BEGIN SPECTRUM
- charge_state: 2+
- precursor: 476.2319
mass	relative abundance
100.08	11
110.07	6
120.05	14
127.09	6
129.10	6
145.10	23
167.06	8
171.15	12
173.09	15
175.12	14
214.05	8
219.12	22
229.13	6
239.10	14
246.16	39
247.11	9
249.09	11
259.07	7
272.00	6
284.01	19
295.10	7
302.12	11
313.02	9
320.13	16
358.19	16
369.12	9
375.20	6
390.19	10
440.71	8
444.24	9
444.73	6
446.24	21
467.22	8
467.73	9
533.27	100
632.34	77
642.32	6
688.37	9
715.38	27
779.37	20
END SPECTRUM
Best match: ATM(ox)VSAEAR 99%
PTMs: oxidation on M3
Molecular formula: C37H66N12O15S
Intensity explained: 74%
Bond coverage: 8 of 8
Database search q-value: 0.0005
Source protein: Succinate dehydrogenase flavoprotein subunit (sdhA, A0AAW9CTW0)
Precursor neutral mass: 950.449 Da
Fragment ions: a2 (145.10), b2 (173.09), y1 (175.12), int. M(ox)V-CO (219.12), y2-NH3 (229.13), y2 (246.16), int. M(ox)V (247.11), int. TM(ox) (249.09), b3-H2O (302.12), b3 (320.13), y7-CH4SO++ (358.19), y3 (375.20), y7++ (390.19), y8++ (440.71), p-CH4SO++ (444.24), y4 (446.24), p-H2O++ (467.22), p-H2O++ isotope (467.73), y5 (533.27), y6 (632.34), y7-CH4SO (715.38), y7 (779.37)

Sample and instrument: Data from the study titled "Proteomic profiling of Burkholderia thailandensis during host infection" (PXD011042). The study covers Homo sapiens and Burkholderia thailandensis. The sample was digested using trypsin. These spectra were measured on Q Exactive.